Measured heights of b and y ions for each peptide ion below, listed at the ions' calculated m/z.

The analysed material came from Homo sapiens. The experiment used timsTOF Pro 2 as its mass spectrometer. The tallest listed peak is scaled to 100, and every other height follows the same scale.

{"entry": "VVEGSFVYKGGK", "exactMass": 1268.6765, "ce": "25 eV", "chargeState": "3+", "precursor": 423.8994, "ms2": [[261.156,45,"y3"],[389.251,13,"y4"],[443.245,40,"y8^2"],[471.756,45,"y9^2"],[536.277,100,"y10^2"],[552.314,55,"y5"],[619.309,41,"b6"],[651.382,23,"y6"],[718.377,32,"b7"],[798.451,41,"y7"],[885.483,26,"y8"],[942.504,54,"y9"],[1071.547,29,"y10"]]}

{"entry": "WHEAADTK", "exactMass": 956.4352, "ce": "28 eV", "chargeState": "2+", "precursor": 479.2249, "ms2": [[248.160,52,"y2"],[324.146,57,"b2"],[363.187,5,"y3"],[434.225,7,"y4"],[453.188,30,"b3"],[505.262,31,"y5"],[524.225,5,"b4"],[595.262,12,"b5"],[634.304,100,"y6"],[710.289,78,"b6"],[771.363,61,"y7"],[811.337,9,"b7"]]}

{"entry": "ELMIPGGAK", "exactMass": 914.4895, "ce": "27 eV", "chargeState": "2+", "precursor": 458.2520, "ms2": [[218.150,10,"y2"],[243.134,10,"b2"],[275.171,7,"y3"],[332.193,17,"y4"],[374.174,9,"b3"],[429.246,100,"y5"],[487.258,7,"b4"],[542.330,44,"y6"],[584.311,7,"b5"],[673.370,33,"y7"],[786.454,10,"y8"]]}

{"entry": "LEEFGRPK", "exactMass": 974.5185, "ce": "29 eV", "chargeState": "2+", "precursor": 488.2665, "ms2": [[243.134,21,"b2"],[244.166,13,"y2"],[372.177,17,"b3"],[457.288,14,"y4"],[519.245,10,"b4"],[604.357,43,"y5"],[732.367,11,"b6"],[733.399,100,"y6"],[829.420,18,"b7"],[862.442,33,"y7"]]}

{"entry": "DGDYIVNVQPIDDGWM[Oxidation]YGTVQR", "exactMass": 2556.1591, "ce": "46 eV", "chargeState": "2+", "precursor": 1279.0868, "ms2": [[451.146,56,"b4"],[560.315,83,"y5"],[564.230,31,"b5"],[663.298,56,"b6"],[723.378,39,"y6"],[777.341,100,"b7"],[870.414,14,"y7"],[876.410,64,"b8"],[1004.468,42,"b9"],[1056.493,38,"y8"],[1553.705,35,"y13"]]}

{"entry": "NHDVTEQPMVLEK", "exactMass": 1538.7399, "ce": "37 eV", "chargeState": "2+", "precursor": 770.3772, "ms2": [[252.109,18,"b2"],[367.136,37,"b3"],[389.239,100,"y3"],[466.204,41,"b4"],[488.308,16,"y4"],[696.295,42,"b6"],[716.401,26,"y6"],[824.353,28,"b7"],[844.460,32,"y7"],[973.502,14,"y8"],[1052.447,14,"b9"],[1074.550,17,"y9"],[1173.618,23,"y10"],[1264.599,47,"b11"],[1288.645,26,"y11"]]}

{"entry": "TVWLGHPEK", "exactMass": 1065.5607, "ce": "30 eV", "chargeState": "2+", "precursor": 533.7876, "ms2": [[276.155,33,"y2"],[373.208,58,"y3"],[387.203,69,"b3"],[510.267,19,"y4"],[557.308,24,"b5"],[567.289,63,"y5"],[680.373,49,"y6"],[694.367,12,"b6"],[791.420,29,"b7"],[866.452,100,"y7"],[920.462,6,"b8"]]}

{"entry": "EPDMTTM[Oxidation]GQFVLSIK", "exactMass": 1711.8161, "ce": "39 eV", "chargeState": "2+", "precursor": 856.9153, "ms2": [[260.197,50,"y2"],[473.170,99,"b4"],[675.265,78,"b6"],[1038.565,100,"y9"],[1240.661,43,"y11"]]}

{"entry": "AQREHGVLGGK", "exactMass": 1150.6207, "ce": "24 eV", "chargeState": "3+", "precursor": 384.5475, "ms2": [[261.156,96,"y3"],[311.656,42,"b5^2"],[340.167,97,"b6^2"],[356.204,62,"b3"],[374.240,100,"y4"],[389.701,84,"b7^2"],[446.243,24,"b8^2"],[473.308,22,"y5"],[474.754,87,"b9^2"],[476.770,74,"y9^2"],[485.247,47,"b4"],[530.330,62,"y6"],[540.799,52,"y10^2"],[622.306,25,"b5"],[679.327,60,"b6"],[778.395,68,"b7"]]}

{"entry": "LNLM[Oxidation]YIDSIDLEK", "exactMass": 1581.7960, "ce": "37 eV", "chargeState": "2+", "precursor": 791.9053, "ms2": [[228.134,22,"b2"],[276.155,33,"y2"],[341.218,69,"b3"],[389.239,48,"y3"],[488.254,32,"b4"],[504.266,32,"y4"],[617.350,22,"y5"],[651.317,49,"b5"],[704.383,88,"y6"],[764.401,16,"b6"],[819.409,85,"y7"],[932.494,49,"y8"],[1079.544,41,"b9"],[1095.557,100,"y9"],[1194.571,51,"b10"],[1242.592,62,"y10"],[1307.655,7,"b11"],[1355.676,7,"y11"]]}

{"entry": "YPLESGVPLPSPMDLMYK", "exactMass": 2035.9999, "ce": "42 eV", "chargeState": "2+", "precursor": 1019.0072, "ms2": [[261.123,75,"b2"],[310.176,63,"y2"],[441.217,44,"y3"],[503.250,100,"b4"],[554.301,52,"y4"],[590.282,62,"b5"],[647.304,55,"b6"],[746.372,54,"b7"],[843.425,42,"b8"],[897.421,31,"y7"],[956.509,67,"b9"],[1081.506,89,"y9"],[1194.590,40,"y10"],[1291.642,29,"y11"]]}